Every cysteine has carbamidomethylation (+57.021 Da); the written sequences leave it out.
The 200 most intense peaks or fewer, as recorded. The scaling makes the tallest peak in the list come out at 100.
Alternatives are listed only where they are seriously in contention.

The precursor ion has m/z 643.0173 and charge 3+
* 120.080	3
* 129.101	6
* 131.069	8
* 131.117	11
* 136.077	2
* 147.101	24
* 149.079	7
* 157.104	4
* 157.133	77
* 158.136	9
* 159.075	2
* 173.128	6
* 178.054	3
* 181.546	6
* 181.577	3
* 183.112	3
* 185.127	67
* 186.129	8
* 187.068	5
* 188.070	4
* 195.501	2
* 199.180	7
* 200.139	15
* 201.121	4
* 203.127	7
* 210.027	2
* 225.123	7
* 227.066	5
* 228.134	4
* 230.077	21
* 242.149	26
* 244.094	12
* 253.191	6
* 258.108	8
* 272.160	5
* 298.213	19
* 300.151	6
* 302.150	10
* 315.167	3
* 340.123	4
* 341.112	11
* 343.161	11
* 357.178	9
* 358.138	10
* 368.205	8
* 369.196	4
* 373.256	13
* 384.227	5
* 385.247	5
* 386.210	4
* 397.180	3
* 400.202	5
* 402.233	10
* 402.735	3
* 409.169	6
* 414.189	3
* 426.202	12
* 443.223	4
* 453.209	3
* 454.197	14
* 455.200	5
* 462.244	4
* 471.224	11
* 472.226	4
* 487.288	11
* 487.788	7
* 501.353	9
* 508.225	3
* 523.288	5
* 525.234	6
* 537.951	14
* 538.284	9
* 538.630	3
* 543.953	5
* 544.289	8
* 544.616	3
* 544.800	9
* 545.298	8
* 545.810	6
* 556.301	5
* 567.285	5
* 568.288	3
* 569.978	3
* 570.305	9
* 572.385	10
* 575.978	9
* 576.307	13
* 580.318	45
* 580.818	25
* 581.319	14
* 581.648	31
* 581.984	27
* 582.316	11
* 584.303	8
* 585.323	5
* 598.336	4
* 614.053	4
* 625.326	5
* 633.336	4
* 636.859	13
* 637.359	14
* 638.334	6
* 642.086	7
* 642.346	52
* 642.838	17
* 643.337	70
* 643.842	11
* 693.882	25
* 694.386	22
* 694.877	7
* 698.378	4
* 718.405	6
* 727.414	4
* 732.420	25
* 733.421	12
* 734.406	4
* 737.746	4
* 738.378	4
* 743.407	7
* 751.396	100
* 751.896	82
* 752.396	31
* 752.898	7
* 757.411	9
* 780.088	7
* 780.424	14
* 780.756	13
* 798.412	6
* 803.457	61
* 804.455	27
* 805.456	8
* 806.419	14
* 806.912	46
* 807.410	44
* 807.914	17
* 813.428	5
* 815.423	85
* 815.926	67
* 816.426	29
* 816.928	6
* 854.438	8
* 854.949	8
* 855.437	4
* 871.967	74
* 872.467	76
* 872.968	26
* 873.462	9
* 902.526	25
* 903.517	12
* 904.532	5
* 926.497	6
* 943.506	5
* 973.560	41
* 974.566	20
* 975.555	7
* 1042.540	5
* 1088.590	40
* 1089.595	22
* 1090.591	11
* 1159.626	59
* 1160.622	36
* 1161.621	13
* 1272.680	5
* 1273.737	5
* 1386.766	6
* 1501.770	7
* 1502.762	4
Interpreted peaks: 157.133 = a(2), 158.136 = a(2) isotope, 185.127 = b(2), 186.129 = b(2) isotope, 200.139 = AK internal, 228.134 = NI internal, 230.077 = DN internal, 242.149 = LQ internal, 244.094 = QD internal, 258.108 = ADA internal, 298.213 = b(3), 343.161 = DNI internal, 357.178 = LQD internal, 358.138 = QDN internal, 373.256 = y(3), 402.233 = y(7)^2+, 402.735 = y(7)^2+ isotope, 471.224 = LQDN internal, 472.226 = LQDN internal isotope, 487.288 = y(9)^2+, 487.788 = y(9)^2+ isotope, 501.353 = y(4), 523.288 = b(5)-H2O, 543.953 = y(15)^3+, 544.289 = y(15)^3+ isotope, 544.800 = y(10)^2+, 545.298 = y(10)^2+ isotope, 572.385 = y(5), 580.318 = y(11)^2+, 580.818 = y(11)^2+ isotope, 581.319 = y(11)^2+ 2nd isotope, 581.648 = y(16)^3+, 581.984 = y(16)^3+ isotope, 582.316 = y(16)^3+ 2nd isotope, 636.859 = y(12)^2+, 637.359 = y(12)^2+ isotope, 693.882 = y(13)^2+, 694.386 = y(13)^2+ isotope, 732.420 = y(6), 733.421 = y(6) isotope, 751.396 = y(14)^2+, 751.896 = y(14)^2+ isotope, 752.396 = y(14)^2+ 2nd isotope, 752.898 = y(14)^2+ 3rd isotope, 803.457 = y(7), 804.455 = y(7) isotope, 805.456 = y(7) 2nd isotope, 806.419 = y(15)-H2O^2+, 806.912 = y(15)-NH3^2+, 807.410 = y(15)-NH3^2+ isotope, 807.914 = y(15)-NH3^2+ 2nd isotope, 815.423 = y(15)^2+, 815.926 = y(15)^2+ isotope, 816.426 = y(15)^2+ 2nd isotope, 816.928 = y(15)^2+ 3rd isotope, 871.967 = y(16)^2+, 872.467 = y(16)^2+ isotope, 872.968 = y(16)^2+ 2nd isotope, 873.462 = y(16)^2+ 3rd isotope, 902.526 = y(8), 973.560 = y(9), 974.566 = y(9) isotope, 1088.590 = y(10), 1089.595 = y(10) isotope, 1090.591 = y(10) 2nd isotope, 1159.626 = y(11), 1160.622 = y(11) isotope, 1161.621 = y(11) 2nd isotope, 1386.766 = y(13), 1501.770 = y(14), 1502.762 = y(14) isotope
Putative peptide: ALLQDNIADAVACAKRVV
Probability correct: 99%
Not ruled out: nothing close
PTMs: only the fixed ones
Chemical formula: C82H143N25O26S
Theoretical neutral mass: 1926.0357 Da
Precursor error: -2.9 ppm
Source protein: Lysozyme C (LYZ, P61626)
Protein positions: 101-118
Residues the ladder does not order: A1-L2, R16-V18

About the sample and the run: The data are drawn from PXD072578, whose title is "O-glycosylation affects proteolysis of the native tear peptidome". Source organism: Homo sapiens. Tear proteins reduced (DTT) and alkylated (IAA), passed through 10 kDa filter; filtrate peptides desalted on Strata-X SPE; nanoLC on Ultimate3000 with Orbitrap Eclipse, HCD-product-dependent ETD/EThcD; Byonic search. The sample: material: tear fluid; extract: endogenous peptides (10 kDa filtrate). Digestion protocol: none (no protease). Acquisition: HCD on Orbitrap Eclipse.